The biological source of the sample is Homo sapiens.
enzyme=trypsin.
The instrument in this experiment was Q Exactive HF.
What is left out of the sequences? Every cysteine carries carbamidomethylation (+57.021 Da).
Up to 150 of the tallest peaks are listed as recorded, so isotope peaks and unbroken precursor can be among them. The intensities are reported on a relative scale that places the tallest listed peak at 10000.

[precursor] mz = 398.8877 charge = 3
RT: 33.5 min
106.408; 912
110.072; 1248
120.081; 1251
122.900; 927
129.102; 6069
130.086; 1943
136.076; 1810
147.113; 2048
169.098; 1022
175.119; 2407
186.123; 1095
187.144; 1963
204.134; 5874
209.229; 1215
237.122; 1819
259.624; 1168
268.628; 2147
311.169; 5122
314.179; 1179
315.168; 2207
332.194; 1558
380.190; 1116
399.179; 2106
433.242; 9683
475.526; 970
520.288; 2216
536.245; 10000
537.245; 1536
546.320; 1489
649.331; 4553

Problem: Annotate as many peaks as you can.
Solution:
y1 +K	147.113
y2 +G	204.134
y3 +Q	332.194
y4 +T	433.242
y5 +L	546.320
b4	536.245
b4++	268.628
b5 +I	649.331
y1-H2O	129.102
y1-NH3	130.086
y2-H2O	186.123
y3-NH3	315.168
b4-H2O++	259.624
a2	237.122
imm(Y)	136.076
b4 isotope	537.245

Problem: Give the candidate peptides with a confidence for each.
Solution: TYRDILTQGK
Probability correct: 99%
Next best: none found